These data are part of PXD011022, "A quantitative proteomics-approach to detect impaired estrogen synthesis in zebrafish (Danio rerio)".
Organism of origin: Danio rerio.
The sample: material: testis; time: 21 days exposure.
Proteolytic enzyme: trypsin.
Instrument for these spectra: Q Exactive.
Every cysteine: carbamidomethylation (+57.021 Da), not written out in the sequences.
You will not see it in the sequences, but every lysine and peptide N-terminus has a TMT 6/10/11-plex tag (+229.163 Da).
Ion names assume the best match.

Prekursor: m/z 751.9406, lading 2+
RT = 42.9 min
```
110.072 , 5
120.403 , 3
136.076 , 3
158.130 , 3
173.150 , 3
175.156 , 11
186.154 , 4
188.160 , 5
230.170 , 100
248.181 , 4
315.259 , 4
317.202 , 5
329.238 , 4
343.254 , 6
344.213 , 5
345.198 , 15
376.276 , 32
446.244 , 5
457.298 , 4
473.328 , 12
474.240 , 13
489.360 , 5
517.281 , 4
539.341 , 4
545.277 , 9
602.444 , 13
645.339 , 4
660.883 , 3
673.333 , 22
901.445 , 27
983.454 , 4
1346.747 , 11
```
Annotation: y1 +K = 376.276; y2 +L = 489.360; y3 +L = 602.444; b1 +D = 345.198; b2 +E = 474.240; b3 +A = 545.277; b4 +Q = 673.333; b6 +ID = 901.445; a1 = 317.202; a2 = 446.244; a3 = 517.281; a4 = 645.339; whole tag = 230.170
Peptide matches:
1. DEAQIDLLK	0.99
Modifications: only the fixed ones; Formula: C61[13C]8H117N13[15N]2O21; Mass error: -6.1 ppm; Bonds covered: 7 of 8; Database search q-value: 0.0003; Protein's organism: Danio rerio